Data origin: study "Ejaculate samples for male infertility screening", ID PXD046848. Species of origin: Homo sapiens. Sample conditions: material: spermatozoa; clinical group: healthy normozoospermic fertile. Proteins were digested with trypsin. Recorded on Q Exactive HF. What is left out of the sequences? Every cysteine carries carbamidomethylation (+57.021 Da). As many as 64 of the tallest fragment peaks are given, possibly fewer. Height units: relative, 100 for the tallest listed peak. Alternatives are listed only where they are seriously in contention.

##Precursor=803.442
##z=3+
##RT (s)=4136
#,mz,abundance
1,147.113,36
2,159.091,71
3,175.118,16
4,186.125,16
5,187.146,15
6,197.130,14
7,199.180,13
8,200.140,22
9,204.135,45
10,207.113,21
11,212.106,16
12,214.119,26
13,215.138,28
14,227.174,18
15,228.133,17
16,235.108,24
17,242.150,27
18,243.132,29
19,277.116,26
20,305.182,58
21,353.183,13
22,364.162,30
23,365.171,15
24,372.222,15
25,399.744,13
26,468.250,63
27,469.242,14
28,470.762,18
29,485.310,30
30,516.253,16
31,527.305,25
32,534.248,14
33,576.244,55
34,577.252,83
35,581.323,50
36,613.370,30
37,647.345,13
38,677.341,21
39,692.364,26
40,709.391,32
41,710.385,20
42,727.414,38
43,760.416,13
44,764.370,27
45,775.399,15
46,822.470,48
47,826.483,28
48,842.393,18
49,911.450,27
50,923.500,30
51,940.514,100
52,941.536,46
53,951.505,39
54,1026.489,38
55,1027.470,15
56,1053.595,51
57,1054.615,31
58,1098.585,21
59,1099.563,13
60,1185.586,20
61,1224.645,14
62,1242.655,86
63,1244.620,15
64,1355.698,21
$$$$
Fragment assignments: 147.113 y_1, 186.125 y_2-18, 199.180 int(IL-28), 200.140 int(NI-28), 204.135 y_2, 207.113 int(SF-28), 214.119 int(NV), 215.138 int(EL-28), 227.174 int(IL), 228.133 int(NI), 235.108 int(SF), 242.150 int(LQ), 243.132 int(EL), 277.116 int(FE), 305.182 y_3, 372.222 b_4, 468.250 y_4, 470.762 b_9^2+, 485.310 b_5, 527.305 b_10^2+, 581.323 y_5, 613.370 b_6, 692.364 y_6-17, 709.391 y_6, 710.385 b_7-17, 727.414 b_7, 822.470 y_7, 826.483 b_8, 923.500 b_9-17, 940.514 b_9, 951.505 y_8, 1053.595 b_10, 1098.585 y_9, 1224.645 y_11-18, 1242.655 y_11, 1355.698 y_12
Candidates:
#1 KTAALQNVNILGSFELQLYTGK - 99%
PTMs: none
Formula: C109H178N28O33
Bonds covered: 17 of 21
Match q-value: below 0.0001